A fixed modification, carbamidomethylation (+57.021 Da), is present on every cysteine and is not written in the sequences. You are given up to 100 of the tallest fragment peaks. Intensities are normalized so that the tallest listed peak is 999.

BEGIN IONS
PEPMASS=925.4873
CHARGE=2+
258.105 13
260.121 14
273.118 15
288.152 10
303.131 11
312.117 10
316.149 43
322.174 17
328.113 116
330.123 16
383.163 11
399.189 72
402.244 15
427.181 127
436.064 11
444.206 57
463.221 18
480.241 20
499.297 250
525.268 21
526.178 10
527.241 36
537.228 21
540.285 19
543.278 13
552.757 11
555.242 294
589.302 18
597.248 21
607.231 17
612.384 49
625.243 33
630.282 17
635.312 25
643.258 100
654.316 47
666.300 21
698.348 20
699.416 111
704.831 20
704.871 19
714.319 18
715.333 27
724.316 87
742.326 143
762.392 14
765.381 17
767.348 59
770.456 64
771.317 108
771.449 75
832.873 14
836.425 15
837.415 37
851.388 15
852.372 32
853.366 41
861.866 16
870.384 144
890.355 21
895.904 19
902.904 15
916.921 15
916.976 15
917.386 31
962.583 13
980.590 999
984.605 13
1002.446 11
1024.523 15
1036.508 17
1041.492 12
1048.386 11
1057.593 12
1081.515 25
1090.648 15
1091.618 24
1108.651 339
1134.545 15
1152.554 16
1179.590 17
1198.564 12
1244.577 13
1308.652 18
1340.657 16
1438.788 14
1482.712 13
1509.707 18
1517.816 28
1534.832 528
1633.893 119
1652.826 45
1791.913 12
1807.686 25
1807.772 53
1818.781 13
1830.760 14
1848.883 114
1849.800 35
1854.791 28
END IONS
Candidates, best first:
1. TDVPDDVQPIASLPGVAR (99%)
PTMs: none
Molecular formula: C80H132N22O28
Monoisotopic mass: 1848.9581 Da
Error: +1.0 ppm
Explained intensity: 67%
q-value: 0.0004
From protein: Delta-aminolevulinic acid dehydratase (Alad, P10518)
Taxon: Mus musculus
Observed mass: 1848.960 Da
Specificity: one end was not made by the enzyme
Order not shown by the fragments: T1-D2, P4-D6, P9-I10, G15-R18
Peak labels: y10 980.590; y15 1534.832; y11 1108.651; internal PDDVQ 555.242; y5 499.297; b8 870.384; b7 742.326; internal DVPD 427.181; y16 1633.893; internal PDD 328.113; y7 699.416; b6 643.258; b7-H2O 724.316; y8 770.456; y6 612.384; b3 316.149; b8-NH3 853.366; b6-H2O 625.243; b8-H2O 852.372; y11-NH3 1091.618; y4 402.244; y11-H2O 1090.648; p-NH3²⁺ 916.976; y10-H2O 962.583; a3 288.152

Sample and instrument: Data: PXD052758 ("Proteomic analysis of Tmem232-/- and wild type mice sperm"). The sample comes from Mus musculus. Recorded for this sample: material: sperm from caudal epididymis; time: 8 weeks old; multiplexed genotypes: Tmem232 knockout and wild type. Proteins were digested with trypsin. The data come from timsTOF Pro. Fragments with a clear isotope pattern were recalculated as singly charged ions.